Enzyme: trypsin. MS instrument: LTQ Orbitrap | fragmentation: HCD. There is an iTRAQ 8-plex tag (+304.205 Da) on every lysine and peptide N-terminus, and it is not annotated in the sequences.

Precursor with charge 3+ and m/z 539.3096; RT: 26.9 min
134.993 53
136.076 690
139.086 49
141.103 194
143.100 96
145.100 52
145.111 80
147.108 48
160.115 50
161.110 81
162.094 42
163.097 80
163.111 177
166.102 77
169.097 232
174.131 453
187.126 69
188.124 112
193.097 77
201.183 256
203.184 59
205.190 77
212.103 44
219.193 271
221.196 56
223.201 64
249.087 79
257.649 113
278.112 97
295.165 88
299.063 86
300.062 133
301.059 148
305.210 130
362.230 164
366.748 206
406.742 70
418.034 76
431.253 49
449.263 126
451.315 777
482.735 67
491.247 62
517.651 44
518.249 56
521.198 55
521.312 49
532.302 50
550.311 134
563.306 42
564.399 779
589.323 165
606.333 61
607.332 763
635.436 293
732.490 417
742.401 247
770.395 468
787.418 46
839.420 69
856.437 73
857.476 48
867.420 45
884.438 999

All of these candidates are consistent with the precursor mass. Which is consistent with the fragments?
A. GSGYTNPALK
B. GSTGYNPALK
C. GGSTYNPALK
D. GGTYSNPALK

Choice B, GSTGYNPALK. Matched b and y ions stand at 9 for A, 11 for B, 9 for C and 8 for D.

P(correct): 99%
Peak annotations: y1+ = 451.315, y2+ = 564.399, y3+ = 635.436, y4+ = 732.490, y4++ = 366.748, b1+ = 362.230, b2+ = 449.263, b3+ = 550.311, b4+ = 607.332, b5+ = 770.395, b6+ = 884.438, b2-H2O+ = 431.253, b3-H2O+ = 532.302, b4-H2O+ = 589.323, a5+ = 742.401, a6+ = 856.437, internal PA-CO = 141.103, internal PA = 169.097, internal NP = 212.103, internal YN = 278.112, Y immonium = 136.076, tag ion = 305.210